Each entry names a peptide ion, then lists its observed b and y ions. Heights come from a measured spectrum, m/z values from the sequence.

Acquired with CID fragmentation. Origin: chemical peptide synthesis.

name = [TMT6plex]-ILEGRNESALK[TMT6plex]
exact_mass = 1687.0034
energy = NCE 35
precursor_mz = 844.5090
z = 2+
343.254/314 <b1>
376.276/1000 <y1>
456.338/267 <b2>
489.360/314 <y2>
521.298/35 <b7(2+)>
523.811/47 <y7(2+)>
552.322/651 <y8(2+)>
560.397/209 <y3>
564.814/47 <b8(2+)>
585.381/570 <b3>
600.333/140 <b9(2+)>
616.843/58 <y9(2+)>
642.402/116 <b4>
647.429/884 <y4>
656.875/186 <b10(2+)>
673.385/186 <y10(2+)>
776.472/174 <y5>
798.503/256 <b5>
890.514/372 <y6>
912.546/174 <b6>
1041.589/628 <b7>
1046.616/47 <y7>
1103.637/663 <y8>
1128.621/93 <b8>
1199.658/233 <b9>
1232.680/163 <y9>
1312.742/523 <b10>
1345.764/384 <y10>
$$$$

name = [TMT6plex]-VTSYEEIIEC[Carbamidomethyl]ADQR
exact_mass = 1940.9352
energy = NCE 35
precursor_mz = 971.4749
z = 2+
303.178/312 <y2>
329.239/62 <b1>
430.286/62 <b2>
489.242/31 <y4>
517.318/94 <b3>
631.788/62 <y10(2+)>
649.272/219 <y5>
680.382/94 <b4>
713.319/31 <y11(2+)>
778.315/125 <y6>
809.424/188 <b5>
891.399/219 <y7>
938.467/1000 <b6>
1004.483/156 <y8>
1051.551/312 <b7>
1133.526/156 <y9>
1164.635/281 <b8>
1262.568/94 <y10>
1293.678/219 <b9>
1425.631/94 <y11>
1453.708/31 <b10>
1512.663/94 <y12>
1613.711/219 <y13>
1639.772/531 <b12>
1767.831/31 <b13>
$$$$

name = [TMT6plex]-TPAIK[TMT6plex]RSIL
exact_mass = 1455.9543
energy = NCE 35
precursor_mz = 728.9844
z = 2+
331.218/350 <b1>
332.218/40 <y3>
485.328/30 <b5(2+)>
488.319/40 <y4>
499.308/60 <b3>
563.879/580 <y8(2+)>
606.895/230 <b7(2+)>
612.392/50 <b4>
663.437/280 <b8(2+)>
845.577/80 <y5>
958.661/40 <y6>
969.650/50 <b5>
1029.698/30 <y7>
1125.751/50 <b6>
1126.751/1000 <y8>
$$$$

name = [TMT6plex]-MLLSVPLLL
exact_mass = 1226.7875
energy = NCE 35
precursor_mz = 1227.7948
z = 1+
455.323/20 <y4>
474.295/30 <b2>
587.379/50 <b3>
641.423/20 <y6>
674.411/110 <b4>
754.507/10 <y7>
773.479/280 <b5>
867.591/20 <y8>
870.532/180 <b6>
983.616/500 <b7>
1096.700/1000 <b8>
$$$$

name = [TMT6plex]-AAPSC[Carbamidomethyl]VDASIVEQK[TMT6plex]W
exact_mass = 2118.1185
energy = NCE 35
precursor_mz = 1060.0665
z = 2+
301.207/70 <b1>
372.244/280 <b2>
469.297/10 <b3>
556.329/50 <b4>
562.355/160 <y2>
690.414/280 <y3>
702.390/10 <y10(2+)>
716.360/130 <b5>
782.406/40 <y11(2+)>
815.428/100 <b6>
819.456/240 <y4>
874.448/70 <y13(2+)>
909.966/100 <y14(2+)>
918.525/250 <y5>
930.455/850 <b7>
958.022/1000 <b14(2+)>
1001.492/140 <b8>
1031.609/240 <y6>
1088.524/80 <b9>
1118.641/200 <y7>
1189.678/690 <y8>
1201.608/160 <b10>
1300.677/180 <b11>
1304.705/220 <y9>
1403.773/110 <y10>
1429.719/210 <b12>
1557.778/90 <b13>
1563.804/60 <y11>
1650.836/60 <y12>
1747.889/620 <y13>
1818.926/140 <y14>
$$$$

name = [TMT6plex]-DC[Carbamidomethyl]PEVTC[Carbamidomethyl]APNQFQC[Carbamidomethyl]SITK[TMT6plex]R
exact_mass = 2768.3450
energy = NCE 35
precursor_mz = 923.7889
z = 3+
345.197/241 <b1>
417.274/12 <y5(2+)>
497.289/72 <y6(2+)>
505.228/277 <b2>
532.377/48 <y2>
561.319/36 <y7(2+)>
602.281/24 <b3>
633.424/120 <y3>
634.853/145 <y8(2+)>
698.882/36 <y9(2+)>
731.323/458 <b4>
746.509/108 <y4>
755.904/36 <y10(2+)>
804.430/868 <y11(2+)>
830.392/361 <b5>
833.541/72 <y5>
839.948/253 <y12(2+)>
931.439/96 <b6>
970.488/337 <y14(2+)>
993.571/181 <y6>
1020.022/361 <y15(2+)>
1084.543/96 <y16(2+)>
1091.470/289 <b7>
1121.630/157 <y7>
1133.069/1000 <y17(2+)>
1162.507/771 <b8>
1213.085/759 <y18(2+)>
1268.698/205 <y8>
1298.124/398 <b18(2+)>
1373.603/108 <b10>
1396.757/24 <y9>
1501.661/48 <b11>
1510.800/36 <y10>
1607.853/157 <y11>
1648.730/36 <b12>
1678.890/36 <y12>
1776.788/24 <b13>
1838.920/12 <y13>
$$$$

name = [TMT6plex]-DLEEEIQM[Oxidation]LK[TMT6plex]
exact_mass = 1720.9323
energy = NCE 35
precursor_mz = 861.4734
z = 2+
345.197/323 <b1>
376.276/1000 <y1>
439.273/21 <y5(2+)>
458.281/198 <b2>
489.360/469 <y2>
503.794/83 <y6(2+)>
568.315/21 <y7(2+)>
587.324/406 <b3>
632.836/31 <y8(2+)>
636.395/521 <y3>
689.378/177 <y9(2+)>
716.366/323 <b4>
764.454/219 <y4>
845.409/802 <b5>
877.538/281 <y5>
958.493/469 <b6>
1006.580/219 <y6>
1086.552/479 <b7>
1135.623/229 <y7>
1233.587/271 <b8>
1264.666/219 <y8>
1346.671/458 <b9>
1377.750/198 <y9>
$$$$

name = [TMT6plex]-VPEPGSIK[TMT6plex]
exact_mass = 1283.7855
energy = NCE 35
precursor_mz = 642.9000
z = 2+
329.239/400 <b1>
365.737/70 <y5(2+)>
376.276/80 <y1>
478.784/20 <y7(2+)>
489.360/20 <y2>
555.334/160 <b3>
576.392/20 <y3>
633.413/50 <y4>
730.466/400 <y5>
796.440/10 <b6>
859.509/10 <y6>
909.524/20 <b7>
956.561/1000 <y7>
$$$$

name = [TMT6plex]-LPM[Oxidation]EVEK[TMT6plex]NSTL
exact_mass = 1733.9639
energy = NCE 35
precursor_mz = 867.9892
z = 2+
343.254/1000 <b1>
651.381/143 <b7(2+)>
696.866/428 <y10(2+)>
708.402/143 <b8(2+)>
751.918/286 <b9(2+)>
791.482/428 <y5>
802.442/286 <b10(2+)>
920.525/286 <y6>
944.496/143 <b6>
1019.593/286 <y7>
1392.724/1000 <y10>
$$$$

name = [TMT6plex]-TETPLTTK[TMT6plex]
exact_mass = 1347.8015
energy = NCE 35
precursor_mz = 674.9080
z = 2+
331.218/160 <b1>
346.231/10 <y4(2+)>
376.276/230 <y1>
394.758/10 <y5(2+)>
445.281/20 <y6(2+)>
460.260/610 <b2>
477.323/160 <y2>
509.803/20 <y7(2+)>
561.308/630 <b3>
578.371/250 <y3>
658.361/130 <b4>
691.455/50 <y4>
771.445/140 <b5>
788.508/1000 <y5>
872.493/100 <b6>
889.556/440 <y6>
973.540/70 <b7>
1018.598/170 <y7>
$$$$

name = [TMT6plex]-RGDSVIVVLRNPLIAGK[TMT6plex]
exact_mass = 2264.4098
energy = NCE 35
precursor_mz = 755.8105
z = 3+
372.714/20 <b5(2+)>
376.276/170 <y1>
386.271/90 <b1>
414.281/10 <y6(2+)>
429.256/50 <b6(2+)>
433.297/150 <y2>
443.293/20 <b2>
471.303/20 <y7(2+)>
478.790/60 <b7(2+)>
504.334/240 <y3>
528.324/80 <b8(2+)>
549.353/30 <y8(2+)>
558.320/260 <b3>
584.866/50 <b9(2+)>
605.895/30 <y9(2+)>
617.418/180 <y4>
645.352/50 <b4>
655.430/80 <y10(2+)>
662.917/170 <b10(2+)>
704.964/70 <y11(2+)>
719.938/180 <b11(2+)>
730.502/120 <y5>
744.420/90 <b5>
761.506/50 <y12(2+)>
768.465/50 <b12(2+)>
811.040/110 <y13(2+)>
825.007/50 <b13(2+)>
827.555/440 <y6>
854.556/790 <y14(2+)>
857.504/60 <b6>
881.549/110 <b14(2+)>
912.069/80 <y15(2+)>
917.067/80 <b15(2+)>
940.580/420 <y16(2+)>
941.598/300 <y7>
945.578/130 <b16(2+)>
956.573/110 <b7>
1055.641/1000 <b8>
1097.699/20 <y8>
1168.725/50 <b9>
1210.783/20 <y9>
1309.852/10 <y10>
$$$$

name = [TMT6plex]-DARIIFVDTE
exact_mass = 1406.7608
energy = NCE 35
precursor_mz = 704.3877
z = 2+
345.197/70 <b1>
399.755/30 <b5(2+)>
473.290/90 <b6(2+)>
522.824/50 <b7(2+)>
532.293/20 <y9(2+)>
572.335/10 <b3>
580.337/1000 <b8(2+)>
630.861/50 <b9(2+)>
685.419/10 <b4>
798.503/20 <b5>
945.572/20 <b6>
1044.640/20 <b7>
1063.578/90 <y9>
1159.667/20 <b8>
$$$$